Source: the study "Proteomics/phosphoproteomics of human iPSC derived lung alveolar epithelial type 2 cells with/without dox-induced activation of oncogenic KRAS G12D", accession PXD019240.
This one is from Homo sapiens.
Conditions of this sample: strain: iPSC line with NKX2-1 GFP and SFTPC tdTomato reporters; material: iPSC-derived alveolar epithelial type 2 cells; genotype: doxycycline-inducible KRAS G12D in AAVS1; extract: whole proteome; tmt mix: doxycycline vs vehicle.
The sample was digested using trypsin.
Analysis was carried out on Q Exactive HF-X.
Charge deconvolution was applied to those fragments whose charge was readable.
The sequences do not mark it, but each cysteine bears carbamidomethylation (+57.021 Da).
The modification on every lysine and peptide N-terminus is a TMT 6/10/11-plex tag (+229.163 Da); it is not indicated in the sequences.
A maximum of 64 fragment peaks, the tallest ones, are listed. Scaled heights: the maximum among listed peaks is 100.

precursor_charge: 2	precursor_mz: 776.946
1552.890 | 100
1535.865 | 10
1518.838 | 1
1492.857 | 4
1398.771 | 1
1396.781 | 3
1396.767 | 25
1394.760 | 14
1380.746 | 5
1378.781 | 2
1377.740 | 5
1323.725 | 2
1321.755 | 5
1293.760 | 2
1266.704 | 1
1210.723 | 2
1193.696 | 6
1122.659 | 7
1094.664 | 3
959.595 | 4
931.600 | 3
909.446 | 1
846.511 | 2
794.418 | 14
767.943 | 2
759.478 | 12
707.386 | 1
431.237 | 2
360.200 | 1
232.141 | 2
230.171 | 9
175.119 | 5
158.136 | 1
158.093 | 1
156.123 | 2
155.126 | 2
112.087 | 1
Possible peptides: {"GKDSLYAQGR": "99%"}
Modified residues: only the fixed ones
Theoretical neutral mass: 1551.8775 Da
Bonds covered: 9 of 9
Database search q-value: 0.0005
Order not shown by the fragments: none
Peaks accounted for: 175.119 y1, 232.141 y2, 360.200 y3, 431.237 y4, 707.386 y6, 794.418 y7, 909.446 y8, 1266.704 y9, 759.478 b3, 846.511 b4, 959.595 b5, 1122.659 b6, 1193.696 b7, 1321.755 b8, 1378.781 b9, 158.093 y1-NH3, 931.600 a5, 1094.664 a6, 1293.760 a8, 767.943 precursor-H2O 2+, 1552.890 precursor, 112.087 immonium R-NH3, 230.171 intact tag